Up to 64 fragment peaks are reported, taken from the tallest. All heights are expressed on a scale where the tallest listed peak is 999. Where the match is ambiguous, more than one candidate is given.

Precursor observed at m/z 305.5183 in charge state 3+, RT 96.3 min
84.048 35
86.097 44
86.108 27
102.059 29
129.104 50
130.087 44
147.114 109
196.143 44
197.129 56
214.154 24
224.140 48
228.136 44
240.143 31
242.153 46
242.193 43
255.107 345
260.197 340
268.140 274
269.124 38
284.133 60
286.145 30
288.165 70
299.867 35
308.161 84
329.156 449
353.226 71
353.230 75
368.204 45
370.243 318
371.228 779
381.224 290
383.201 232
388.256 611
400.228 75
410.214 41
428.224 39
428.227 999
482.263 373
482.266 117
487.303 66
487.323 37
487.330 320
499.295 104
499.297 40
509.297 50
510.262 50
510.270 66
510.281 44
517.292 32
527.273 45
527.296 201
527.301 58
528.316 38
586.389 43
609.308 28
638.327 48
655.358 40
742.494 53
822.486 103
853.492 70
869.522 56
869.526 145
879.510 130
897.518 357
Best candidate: (+57.02)-DRVVQIK [uncertain]; or D(+57.02)RVVQIK [outside chance]
These differ only in where the modification sits.
Protein: Chaperonin GroEL (groEL, A0A6F8EHP7)
Protein positions: 343-349
Protein's organism: Helicobacter pylori
What each peak is (best match): 86.097 (immonium L/I); 129.104 (y1-18); 130.087 (y1-17); 147.114 (y1); 260.197 (y2); 329.156 (b2); 370.243 (y3-18); 371.228 (y3-17); 388.256 (y3); 400.228 (a3); 410.214 (b3-18); 428.224 (b3); 487.323 (y4); 499.297 (a4); 510.270 (b4-17); 527.296 (b4); 586.389 (y5); 638.327 (b5-17); 655.358 (b5); 742.494 (y6)

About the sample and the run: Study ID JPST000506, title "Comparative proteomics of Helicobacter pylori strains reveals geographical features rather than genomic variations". Recorded for this sample: organism: Helicobacter pylori. Enzyme: trypsin.